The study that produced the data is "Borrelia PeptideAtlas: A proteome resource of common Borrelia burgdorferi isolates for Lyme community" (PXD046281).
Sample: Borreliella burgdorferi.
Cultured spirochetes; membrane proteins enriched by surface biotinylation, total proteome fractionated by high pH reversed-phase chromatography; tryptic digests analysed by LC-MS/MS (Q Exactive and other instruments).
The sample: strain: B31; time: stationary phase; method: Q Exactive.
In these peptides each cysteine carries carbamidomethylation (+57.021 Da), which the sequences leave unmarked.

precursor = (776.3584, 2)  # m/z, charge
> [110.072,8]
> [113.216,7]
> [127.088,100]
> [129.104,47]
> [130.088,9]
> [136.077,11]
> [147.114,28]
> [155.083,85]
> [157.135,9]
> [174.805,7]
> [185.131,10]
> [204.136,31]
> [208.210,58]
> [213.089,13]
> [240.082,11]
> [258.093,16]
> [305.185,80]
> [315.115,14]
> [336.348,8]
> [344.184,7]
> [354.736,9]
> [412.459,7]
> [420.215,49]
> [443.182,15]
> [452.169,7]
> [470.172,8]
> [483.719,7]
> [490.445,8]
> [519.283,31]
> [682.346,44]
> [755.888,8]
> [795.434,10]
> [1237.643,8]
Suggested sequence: PCGPDTEIYVDTGK (confidence 99%)
PTMs: only the fixed ones
Formula: C66H102N16O25S
Error: +6.4 ppm
Explained intensity: 78%
Bond coverage: 9 of 13
Identified fragments: int(GP-CO) = 127.088 | y1-H2O = 129.104 | y1-NH3 = 130.088 | imm(Y) = 136.077 | y1 = 147.114 | int(GP) = 155.083 | y2 = 204.136 | int(PD) = 213.089 | b2-H2O = 240.082 | b2 = 258.093 | y3 = 305.185 | b3 = 315.115 | int(TEI) = 344.184 | y4 = 420.215 | int(PDTE) = 443.182 | y5 = 519.283 | y6 = 682.346 | y7 = 795.434